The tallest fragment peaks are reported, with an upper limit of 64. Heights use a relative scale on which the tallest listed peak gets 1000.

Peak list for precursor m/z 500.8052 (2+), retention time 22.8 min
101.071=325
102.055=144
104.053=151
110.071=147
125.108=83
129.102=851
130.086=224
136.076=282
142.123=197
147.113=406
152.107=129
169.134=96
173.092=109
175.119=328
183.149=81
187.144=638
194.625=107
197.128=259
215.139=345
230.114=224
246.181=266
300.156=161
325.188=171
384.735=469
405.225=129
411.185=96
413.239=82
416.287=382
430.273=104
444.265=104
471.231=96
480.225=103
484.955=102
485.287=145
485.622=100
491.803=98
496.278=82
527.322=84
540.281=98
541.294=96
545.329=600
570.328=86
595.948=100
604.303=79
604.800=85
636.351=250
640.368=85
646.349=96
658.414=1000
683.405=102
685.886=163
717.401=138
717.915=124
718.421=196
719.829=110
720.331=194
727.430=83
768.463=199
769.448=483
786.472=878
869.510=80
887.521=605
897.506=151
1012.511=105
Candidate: LTQIEGIVK, 99%
Mods: none | Chemical formula: C45H81N11O14 | Calculated monoisotopic mass: 999.5964 Da | Backbone bonds with an ion: 7 of 8 | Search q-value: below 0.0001 | From protein: Uncharacterized protein (Amuc_0332, B2UMW5) | Residues: 75-83 | Observed mass: 999.596 Da | Order not fixed by the main ion series: G6-I7
Peak identities:
147.11 → y1
246.18 → y2
416.29 → y4
545.33 → y5
658.41 → y6
786.47 → y7
887.52 → y8
444.27 → y8++
215.14 → b2
129.10 → y1-H2O
130.09 → y1-NH3
527.32 → y5-H2O
768.46 → y7-H2O
769.45 → y7-NH3
384.74 → y7-H2O++
869.51 → y8-H2O
197.13 → b2-H2O
325.19 → b3-H2O
187.14 → a2
491.80 → prec-H2O++
230.11 → int TQ
300.16 → int IEG
413.24 → int IEGI
101.07 → Imm-Q
102.06 → Imm-E

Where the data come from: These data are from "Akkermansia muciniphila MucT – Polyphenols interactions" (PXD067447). The sample originates from Akkermansia muciniphila ATCC BAA-835. The sample: strain: MucT (ATCC BAA-835); material: cells; medium: basal medium; treatment: vehicle control; time: 21 h. Protein digestion was performed with trypsin. Instrument used: Orbitrap Exploris 480. Fragmentation used: HCD.